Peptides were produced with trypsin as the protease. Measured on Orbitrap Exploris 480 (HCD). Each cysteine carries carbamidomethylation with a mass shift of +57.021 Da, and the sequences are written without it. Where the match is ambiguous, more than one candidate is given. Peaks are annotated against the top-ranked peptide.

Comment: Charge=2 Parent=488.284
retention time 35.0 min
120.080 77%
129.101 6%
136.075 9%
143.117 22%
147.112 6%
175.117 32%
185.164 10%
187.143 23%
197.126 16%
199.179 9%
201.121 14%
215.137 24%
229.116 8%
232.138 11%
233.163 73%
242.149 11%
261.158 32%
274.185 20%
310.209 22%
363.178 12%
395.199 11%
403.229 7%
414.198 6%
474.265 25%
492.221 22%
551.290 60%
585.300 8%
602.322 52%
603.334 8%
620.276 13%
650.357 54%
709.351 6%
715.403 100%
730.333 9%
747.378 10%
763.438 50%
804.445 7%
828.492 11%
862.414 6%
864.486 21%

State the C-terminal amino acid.
The residue is arginine (R).

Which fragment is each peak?
175.117 is y1; 274.185 is y2; 403.229 is y3; 474.265 is y4; 602.322 is y5; 715.403 is y6; 828.492 is y7; 261.158 is b2; 585.300 is y5-NH3; 233.163 is a2; 201.121 is internal EV-CO; 229.116 is internal EV; 242.149 is internal LQ; 120.080 is F immonium

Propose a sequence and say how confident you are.
FLLQAEVR, probability 0.99

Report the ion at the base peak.
The ion y6 accounts for m/z 715.403: the last 6 residues (LQAEVR), charge 1+.